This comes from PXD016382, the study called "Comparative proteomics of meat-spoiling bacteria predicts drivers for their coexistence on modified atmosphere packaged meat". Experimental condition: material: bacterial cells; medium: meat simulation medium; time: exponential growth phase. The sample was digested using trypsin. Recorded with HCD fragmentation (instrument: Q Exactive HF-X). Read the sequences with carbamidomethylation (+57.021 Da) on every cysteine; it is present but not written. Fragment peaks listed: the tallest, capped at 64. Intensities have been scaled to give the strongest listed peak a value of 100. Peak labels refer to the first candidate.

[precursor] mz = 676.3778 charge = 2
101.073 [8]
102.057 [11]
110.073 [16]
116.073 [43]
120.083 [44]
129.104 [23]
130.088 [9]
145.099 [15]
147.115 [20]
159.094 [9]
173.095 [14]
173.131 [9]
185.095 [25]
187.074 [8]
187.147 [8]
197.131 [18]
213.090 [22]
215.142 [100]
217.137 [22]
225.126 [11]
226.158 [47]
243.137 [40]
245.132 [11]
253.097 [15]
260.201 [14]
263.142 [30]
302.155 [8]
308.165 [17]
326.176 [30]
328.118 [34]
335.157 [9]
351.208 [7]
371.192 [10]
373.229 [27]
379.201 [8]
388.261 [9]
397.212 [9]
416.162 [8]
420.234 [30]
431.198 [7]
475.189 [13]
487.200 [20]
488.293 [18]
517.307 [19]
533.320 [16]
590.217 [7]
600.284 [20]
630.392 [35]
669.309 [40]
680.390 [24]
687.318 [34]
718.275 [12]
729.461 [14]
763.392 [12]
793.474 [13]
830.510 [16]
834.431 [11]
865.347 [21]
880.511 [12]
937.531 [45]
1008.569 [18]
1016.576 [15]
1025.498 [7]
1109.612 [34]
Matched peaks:
ion	m/z
a1	102.057
imm F	120.083
y1-H2O	129.104
y1-NH3	130.088
y1	147.115
a2	215.142
b2-H2O	225.126
b2	243.137
y2	260.201
b3-H2O	326.176
b4-H2O	397.212
y3	420.234
y4	533.320
y5	680.390
y6	793.474
y7	880.511
y8	937.531
y9	1008.569
y10	1109.612
Candidates, best first:
  EITAGSLFICIK, secure, 99%
Modified residues: only the fixed ones; Chemical formula: C61H102N14O18S; Monoisotopic mass: 1350.7217 Da; Error: +14.3 ppm; Explained intensity: 39%; Backbone bonds with an ion: 10 of 11; Source protein: UDP-N-acetylmuramoyl-L-alanyl-D-glutamate--2,6-diaminopimelate ligase (murE, A0A7Z8CWH6); Position in protein: 34-45; Species: Carnobacterium divergens; Measured neutral mass: 1350.741 Da
Probably co-isolated: DPDFDQFPKFP, charge 2, m/z 676.82; its peaks: y1 116.073, b2 213.090, y2 263.142, b3 328.118, b4 475.189, y4 488.293, b5 590.217, b6 718.275, b7 865.347